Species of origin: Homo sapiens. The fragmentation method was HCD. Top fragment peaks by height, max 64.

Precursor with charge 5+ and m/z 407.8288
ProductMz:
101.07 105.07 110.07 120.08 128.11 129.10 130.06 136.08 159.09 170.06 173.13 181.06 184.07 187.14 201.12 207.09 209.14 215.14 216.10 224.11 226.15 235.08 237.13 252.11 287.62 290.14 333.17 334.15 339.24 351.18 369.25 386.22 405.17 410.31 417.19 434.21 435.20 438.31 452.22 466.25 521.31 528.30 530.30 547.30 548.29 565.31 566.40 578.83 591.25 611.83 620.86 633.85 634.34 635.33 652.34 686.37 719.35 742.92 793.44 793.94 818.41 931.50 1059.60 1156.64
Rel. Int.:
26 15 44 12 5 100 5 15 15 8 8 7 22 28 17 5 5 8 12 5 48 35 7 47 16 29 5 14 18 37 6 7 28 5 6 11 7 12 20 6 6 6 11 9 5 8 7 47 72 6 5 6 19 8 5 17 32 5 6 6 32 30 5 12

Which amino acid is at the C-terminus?
Aspartate, written D.

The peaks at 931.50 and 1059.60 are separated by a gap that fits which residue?
The difference is 128.10, which corresponds to lysine (K), residue mass 128.09.

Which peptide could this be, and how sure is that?
1. VNHVTLSQPKIVKWDRD: 0.99

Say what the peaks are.
mz,ion
591.25,y4
226.15,int PK
252.11,int NH
578.83,y9^2
110.07,imm(H)
351.18,b3
818.41,y6
719.35,y5
931.50,y7
290.14,y2
187.14,int TL-CO
405.17,y3
101.07,imm(Q)
452.22,int NHVT
634.34,y10-NH3^2
339.24,int PKI
686.37,y11^2
201.12,int VT
287.62,y4-NH3^2
159.09,imm(W)
334.15,b3-NH3
216.10,int SQ
438.31,int PKIV
1156.64,y9
530.30,y8^2
215.14,int TL
173.13,int VT-CO
237.13,int HV
386.22,y9^3
566.40,int PKIVK
793.94,y13^2 isotope
633.85,y10-H2O^2
466.25,y7^2
793.44,y13^2
333.17,b3-H2O
209.14,int HV-CO
1059.60,y8
224.11,int NH-CO
742.92,y12^2

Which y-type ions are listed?
y2, y3, y4, y5, y6, y7, y8, y9, y11, y12 and y13.

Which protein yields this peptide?
Beta-2-microglobulin (B2M, P61769), residues 102 to 118.